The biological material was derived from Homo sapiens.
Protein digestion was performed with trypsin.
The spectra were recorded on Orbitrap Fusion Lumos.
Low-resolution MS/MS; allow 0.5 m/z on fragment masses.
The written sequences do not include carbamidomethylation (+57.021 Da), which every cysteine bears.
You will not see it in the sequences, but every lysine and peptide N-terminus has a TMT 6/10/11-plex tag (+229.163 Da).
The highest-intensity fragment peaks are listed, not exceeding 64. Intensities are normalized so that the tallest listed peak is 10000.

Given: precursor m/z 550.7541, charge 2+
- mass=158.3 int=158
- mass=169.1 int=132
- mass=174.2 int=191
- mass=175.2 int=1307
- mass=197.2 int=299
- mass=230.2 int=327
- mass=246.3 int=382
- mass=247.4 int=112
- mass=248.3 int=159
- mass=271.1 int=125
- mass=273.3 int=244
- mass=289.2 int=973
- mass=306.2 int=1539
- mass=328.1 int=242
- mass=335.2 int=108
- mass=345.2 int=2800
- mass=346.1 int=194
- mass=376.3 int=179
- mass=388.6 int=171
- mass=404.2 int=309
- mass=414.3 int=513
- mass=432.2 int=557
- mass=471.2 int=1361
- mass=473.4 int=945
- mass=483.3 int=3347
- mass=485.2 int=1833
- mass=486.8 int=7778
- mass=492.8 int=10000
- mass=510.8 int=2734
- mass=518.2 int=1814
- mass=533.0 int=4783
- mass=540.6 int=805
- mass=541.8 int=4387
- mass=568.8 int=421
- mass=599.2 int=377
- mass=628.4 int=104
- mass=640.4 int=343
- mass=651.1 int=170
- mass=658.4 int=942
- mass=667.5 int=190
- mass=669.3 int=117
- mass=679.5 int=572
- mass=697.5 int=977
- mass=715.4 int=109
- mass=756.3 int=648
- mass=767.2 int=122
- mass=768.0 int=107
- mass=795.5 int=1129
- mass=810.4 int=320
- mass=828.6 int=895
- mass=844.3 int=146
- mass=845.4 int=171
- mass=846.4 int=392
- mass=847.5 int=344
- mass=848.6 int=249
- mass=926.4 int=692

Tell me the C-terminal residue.
It is arginine (R).

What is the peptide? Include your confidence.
{"DSS[+79.9663]PVMR": "98%"}

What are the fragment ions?
y1+ +R (175.2); y2+ +M (306.2); y6+ (756.3); b1+ +D (345.2); b2+ +S (432.2); b3+ +S[+79.9663] (599.2); b5+ +PV (795.5); b6+ +M (926.4); y2-NH3+ (289.2); y4-NH3+ (485.2); y6-H3PO4+ (658.4); b2-H2O+ (414.3); b5-H3PO4+ (697.5); a2+ (404.2); p-H2O++ (541.8)

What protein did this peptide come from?
Retinoblastoma-like protein 2 (RBL2, Q08999), residues 964 to 970.

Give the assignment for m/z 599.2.
The peak at m/z 599.2 is the ion b3+, which here means the first 3 residues (DSS), charge 1+.